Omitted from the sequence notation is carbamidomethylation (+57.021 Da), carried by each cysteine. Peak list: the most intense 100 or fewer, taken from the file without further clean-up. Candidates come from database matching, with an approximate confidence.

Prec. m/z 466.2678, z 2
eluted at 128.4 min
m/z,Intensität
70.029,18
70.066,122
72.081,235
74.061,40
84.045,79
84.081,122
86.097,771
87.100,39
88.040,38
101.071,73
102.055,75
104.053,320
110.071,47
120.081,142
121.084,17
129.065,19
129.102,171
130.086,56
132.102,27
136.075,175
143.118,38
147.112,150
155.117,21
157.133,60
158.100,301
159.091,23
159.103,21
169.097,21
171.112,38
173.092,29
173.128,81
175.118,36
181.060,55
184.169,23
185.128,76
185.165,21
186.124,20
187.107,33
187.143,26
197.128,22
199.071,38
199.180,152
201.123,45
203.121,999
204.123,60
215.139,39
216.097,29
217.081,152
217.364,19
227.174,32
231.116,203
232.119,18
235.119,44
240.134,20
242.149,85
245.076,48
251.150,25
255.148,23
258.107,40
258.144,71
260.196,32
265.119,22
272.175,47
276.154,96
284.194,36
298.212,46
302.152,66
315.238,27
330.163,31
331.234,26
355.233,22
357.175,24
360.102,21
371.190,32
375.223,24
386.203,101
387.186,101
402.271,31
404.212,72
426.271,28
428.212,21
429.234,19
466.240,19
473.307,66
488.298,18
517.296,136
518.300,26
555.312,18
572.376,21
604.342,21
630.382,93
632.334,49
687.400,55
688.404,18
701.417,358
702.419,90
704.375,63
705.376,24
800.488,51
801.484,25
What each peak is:
147.112	y1
276.154	y2
404.212	y3
517.296	y4
630.382	y5
701.417	y6
800.488	y7
231.116	b2
302.152	b3
129.102	y1-H2O
130.086	y1-NH3
258.144	y2-H2O
386.203	y3-H2O
387.186	y3-NH3
203.121	a2
143.118	int. VA-CO
157.133	int. AL-CO
171.112	int. VA
185.128	int. AL
199.180	int. LL-CO
227.174	int. LL
242.149	int. LQ
258.107	int. QE
284.194	int. VAL
298.212	int. ALL
355.233	int. LLQ
371.190	int. LQE
426.271	int. ALLQ
72.081	immonium V
84.045	immonium E-H2O
84.081	immonium K-NH3
86.097	immonium L/I
101.071	immonium Q
102.055	immonium E
104.053	immonium M
87.100	immonium L/I M+1
204.123	a2 M+1
232.119	b2 M+1
518.300	y4 M+1
702.419	y6 M+1
801.484	y7 M+1
Candidate: MVALLQEK (99%)
Modified residues: none
Chemical formula: C41H74N10O12S
Monoisotopic mass: 930.5208 Da
Mass error: +0.2 ppm
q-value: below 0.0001
Observed mass: 930.521 Da

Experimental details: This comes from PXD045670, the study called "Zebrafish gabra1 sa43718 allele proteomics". The sample derives from Danio rerio. Conditions of this sample: material: whole brain homogenate. The sample was digested using trypsin. Measurements were performed with Q Exactive as the instrument.